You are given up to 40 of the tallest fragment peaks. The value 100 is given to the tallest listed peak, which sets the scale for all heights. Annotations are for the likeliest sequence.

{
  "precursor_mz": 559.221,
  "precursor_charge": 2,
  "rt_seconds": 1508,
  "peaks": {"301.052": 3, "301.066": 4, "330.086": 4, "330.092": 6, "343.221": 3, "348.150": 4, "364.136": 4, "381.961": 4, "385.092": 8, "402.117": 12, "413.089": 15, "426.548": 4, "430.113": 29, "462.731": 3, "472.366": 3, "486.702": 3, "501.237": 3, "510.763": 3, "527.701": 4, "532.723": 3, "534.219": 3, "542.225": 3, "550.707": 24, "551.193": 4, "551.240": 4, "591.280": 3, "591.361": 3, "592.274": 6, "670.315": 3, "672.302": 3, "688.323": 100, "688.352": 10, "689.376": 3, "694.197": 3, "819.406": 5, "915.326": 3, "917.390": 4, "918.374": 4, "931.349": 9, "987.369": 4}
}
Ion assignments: 591.28 y5+, 688.32 y6+ +P, 931.35 y7+ +Y[+79.9663], 430.11 b2+ +WY[+79.9663], 670.32 y6-H2O+, 402.12 a2+, 550.71 precursor-NH3++
Putative IDs:
1. WY[+79.9663]PSDVDR, high
Matched intensity: 56% | Species: Homo sapiens | Order not shown by the fragments: S4-R8

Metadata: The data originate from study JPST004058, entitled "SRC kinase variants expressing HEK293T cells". The biological source of the sample is Homo sapiens. Recorded for this sample: strain: HEK293T; material: cell lysate; extract: TiO2 phosphopeptide enrichment. For digestion, trypsin was used.